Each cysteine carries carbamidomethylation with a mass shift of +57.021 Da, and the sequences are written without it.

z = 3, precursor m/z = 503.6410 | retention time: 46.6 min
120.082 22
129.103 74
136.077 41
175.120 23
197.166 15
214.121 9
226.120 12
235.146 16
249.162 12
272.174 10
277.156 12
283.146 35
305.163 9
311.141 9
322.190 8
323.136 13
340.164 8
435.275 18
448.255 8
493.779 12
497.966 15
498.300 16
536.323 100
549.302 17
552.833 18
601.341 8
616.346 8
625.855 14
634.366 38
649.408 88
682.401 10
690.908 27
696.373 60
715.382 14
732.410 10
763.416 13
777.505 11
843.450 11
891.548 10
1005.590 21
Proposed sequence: KLYVNNKLTLFR [very strong]
PTMs: none | Calculated monoisotopic mass: 1507.8875 Da | Mass error: +9.1 ppm | Explained intensity: 63% | Cleavages seen: 11 of 11 | Neutral mass: 1507.901 Da
Matched peaks: 175.120: y1; 322.190: y2; 435.275: y3; 536.323: y4; 649.408: y5; 777.505: y6; 891.548: y7; 1005.590: y8; 552.833: y9²⁺; 634.366: y10²⁺; 690.908: y11²⁺; 732.410: b6; 305.163: y2-NH3; 625.855: y10-NH3²⁺; 682.401: y11-NH3²⁺; 601.341: b5-NH3; 715.382: b6-NH3; 497.966: precursor-NH3³⁺; 214.121: VN internal; 249.162: LY-CO internal; 277.156: LY internal; 120.082: immonium F; 136.077: immonium Y; 498.300: precursor-NH3³⁺ isotope

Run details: Sample species: Homo sapiens. enzyme=trypsin. MS/MS fragmentation: HCD.